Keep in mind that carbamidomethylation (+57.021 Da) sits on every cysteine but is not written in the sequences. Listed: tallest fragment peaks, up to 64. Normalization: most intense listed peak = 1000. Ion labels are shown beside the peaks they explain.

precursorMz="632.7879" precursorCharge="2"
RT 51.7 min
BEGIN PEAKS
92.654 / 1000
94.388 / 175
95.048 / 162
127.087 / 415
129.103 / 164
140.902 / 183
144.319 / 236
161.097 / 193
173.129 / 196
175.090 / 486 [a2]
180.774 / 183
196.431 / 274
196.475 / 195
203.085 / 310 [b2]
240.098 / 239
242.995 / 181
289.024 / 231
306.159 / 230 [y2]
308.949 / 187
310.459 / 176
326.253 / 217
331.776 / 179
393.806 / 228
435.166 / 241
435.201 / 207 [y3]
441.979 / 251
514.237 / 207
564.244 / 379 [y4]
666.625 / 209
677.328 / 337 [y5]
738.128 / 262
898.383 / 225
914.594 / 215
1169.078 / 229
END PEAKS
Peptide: AMEQQLEEMR, probability 99%
Modifications: none | Formula: C50H85N15O19S2 | Calculated mass: 1263.5588 Da | Intensity explained: 22% | Cleavages seen: 5 of 9 | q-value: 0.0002 | Source protein: Myosin-9 (MYH9, A0A671YF00) | Location: 1541-1550 | Precursor neutral mass: 1263.561 Da

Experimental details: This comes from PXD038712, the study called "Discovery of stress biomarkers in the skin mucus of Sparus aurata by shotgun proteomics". Sample: Sparus aurata. Sample conditions: material: skin mucus; treatment: hypoxia. Peptides were generated by digestion with trypsin. MS instrument: Q Exactive.